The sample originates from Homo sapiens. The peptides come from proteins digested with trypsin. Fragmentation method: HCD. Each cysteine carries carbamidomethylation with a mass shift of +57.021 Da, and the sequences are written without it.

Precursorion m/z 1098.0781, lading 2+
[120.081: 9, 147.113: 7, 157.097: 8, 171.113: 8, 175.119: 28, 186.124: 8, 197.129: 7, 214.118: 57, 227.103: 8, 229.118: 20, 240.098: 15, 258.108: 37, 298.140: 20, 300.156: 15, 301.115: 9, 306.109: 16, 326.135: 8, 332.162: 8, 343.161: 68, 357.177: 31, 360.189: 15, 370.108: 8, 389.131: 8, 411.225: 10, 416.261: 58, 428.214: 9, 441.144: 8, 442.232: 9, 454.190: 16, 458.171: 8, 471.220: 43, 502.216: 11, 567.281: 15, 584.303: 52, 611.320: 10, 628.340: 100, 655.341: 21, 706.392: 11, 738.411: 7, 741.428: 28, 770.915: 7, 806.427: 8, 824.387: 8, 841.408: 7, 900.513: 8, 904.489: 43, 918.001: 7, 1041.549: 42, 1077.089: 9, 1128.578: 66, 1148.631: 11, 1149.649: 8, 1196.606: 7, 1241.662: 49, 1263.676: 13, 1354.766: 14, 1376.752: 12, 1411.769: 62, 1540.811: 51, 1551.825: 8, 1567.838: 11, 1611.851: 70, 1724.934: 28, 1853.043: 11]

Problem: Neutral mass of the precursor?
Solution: That works out to 2194.142 Da: (m/z − 1.00728) × 2.

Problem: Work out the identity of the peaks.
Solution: [(171.113, "GL internal"), (175.119, "y1"), (186.124, "a2"), (214.118, "b2"), (229.118, "VE internal"), (240.098, "EQ-18 internal"), (258.108, "EQ internal"), (300.156, "EGL internal"), (343.161, "b3"), (357.177, "VEQ internal"), (416.261, "y3"), (442.232, "EQLA internal"), (454.190, "b4-17"), (471.220, "b4"), (567.281, "b5-17"), (584.303, "b5"), (611.320, "y5-17"), (628.340, "y5"), (655.341, "b6"), (706.392, "y12^2"), (741.428, "y6"), (770.915, "y13^2"), (806.427, "y14^2"), (824.387, "b8-17"), (841.408, "b8"), (904.489, "y7"), (918.001, "y16-18^2"), (1041.549, "y8"), (1128.578, "y9"), (1241.662, "y10"), (1411.769, "y12"), (1540.811, "y13"), (1611.851, "y14"), (1724.934, "y15")]

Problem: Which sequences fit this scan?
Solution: (+43.01)-AVEQLAEGLLSHYLPDLQR (99%)

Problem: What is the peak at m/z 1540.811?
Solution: m/z 1540.811 is assigned as y13, that is, the last 13 residues (EGLLSHYLPDLQR), charge 1+.